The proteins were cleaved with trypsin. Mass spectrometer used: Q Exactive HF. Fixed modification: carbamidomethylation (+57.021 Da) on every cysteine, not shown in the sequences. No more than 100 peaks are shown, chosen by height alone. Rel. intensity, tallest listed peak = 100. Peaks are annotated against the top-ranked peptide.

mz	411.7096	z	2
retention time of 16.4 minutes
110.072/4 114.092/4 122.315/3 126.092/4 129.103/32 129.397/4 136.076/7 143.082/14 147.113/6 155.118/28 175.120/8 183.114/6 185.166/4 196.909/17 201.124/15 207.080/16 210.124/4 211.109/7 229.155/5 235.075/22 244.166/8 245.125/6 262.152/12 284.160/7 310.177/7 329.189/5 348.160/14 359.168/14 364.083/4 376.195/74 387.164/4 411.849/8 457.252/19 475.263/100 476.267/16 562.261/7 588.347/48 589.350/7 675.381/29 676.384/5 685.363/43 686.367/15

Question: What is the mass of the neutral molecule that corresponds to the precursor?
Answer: The expression (m/z − 1.00728) × 2 evaluates to 821.405 Da.

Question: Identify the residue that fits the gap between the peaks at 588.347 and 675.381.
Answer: The gap equals 87.034 and corresponds to serine (S), which has a residue mass of 87.032.

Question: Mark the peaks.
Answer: 175.120 = y1 +R; 262.152 = y2 +S; 376.195 = y3 +N; 475.263 = y4 +V; 588.347 = y5 +L; 675.381 = y6 +S; 235.075 = b2 +M[+15.9949]S; 348.160 = b3 +L; 245.125 = y2-NH3; 359.168 = y3-NH3; 457.252 = y4-H2O; 329.189 = y6-H2O^2; 284.160 = b3-CH4SO; 207.080 = a2; 183.114 = int SL-H2O; 201.124 = int SL; 476.267 = y4+i; 589.350 = y5+i; 676.384 = y6+i

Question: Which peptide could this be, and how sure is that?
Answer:
#1 M[+15.9949]SLVNSR | high

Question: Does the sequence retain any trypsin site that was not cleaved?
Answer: No missed cleavages.

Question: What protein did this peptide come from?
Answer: Cystatin-S (CST4, P01036), residues 131 to 137; number of other genes with the same peptide: 1.